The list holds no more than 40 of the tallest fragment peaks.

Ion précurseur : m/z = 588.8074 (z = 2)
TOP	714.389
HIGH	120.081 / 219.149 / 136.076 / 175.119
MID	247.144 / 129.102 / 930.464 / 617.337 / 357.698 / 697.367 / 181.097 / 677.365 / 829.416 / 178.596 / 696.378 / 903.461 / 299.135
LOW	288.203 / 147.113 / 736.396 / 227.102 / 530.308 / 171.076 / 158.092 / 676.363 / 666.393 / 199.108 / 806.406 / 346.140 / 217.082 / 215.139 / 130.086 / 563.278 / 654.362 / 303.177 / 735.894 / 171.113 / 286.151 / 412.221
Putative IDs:
1. VFTDPSNLQR - 99%
Mods: none
Chemical formula: C51H81N15O17
Calculated mass: 1175.5935 Da
Explained intensity: 72%
Bonds covered: 7 of 9
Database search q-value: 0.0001
Observed mass: 1175.600 Da
Assigned peaks: 120.081 (Imm-F), 158.092 (y1-17), 175.119 (y1), 217.082 (int. TD), 219.149 (a2), 247.144 (b2), 286.151 (y2-17), 299.135 (int. PSN), 303.177 (y2), 357.698 (y6^2), 412.221 (int. PSNL), 530.308 (y4), 617.337 (y5), 696.378 (y6-18), 697.367 (y6-17), 714.389 (y6), 829.416 (y7), 930.464 (y8)

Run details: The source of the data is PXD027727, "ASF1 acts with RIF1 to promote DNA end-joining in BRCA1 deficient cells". The sample under study is from Homo sapiens. Streptavidin then S-protein tandem affinity purification from NETN lysates; SDS-PAGE, Coomassie bands excised, in-gel trypsin digestion; nano RP-HPLC 5-35% acetonitrile gradient; Q Exactive HF positive mode DDA; Mascot search. Experimental condition: strain: HEK293T; material: cells; genotype: overexpression of SFB-tagged ASF1B; treatment: bait: SFB-ASF1B; extract: tandem affinity purification. The peptides result from digestion with trypsin. Spectra from Q Exactive HF, fragmentation method HCD.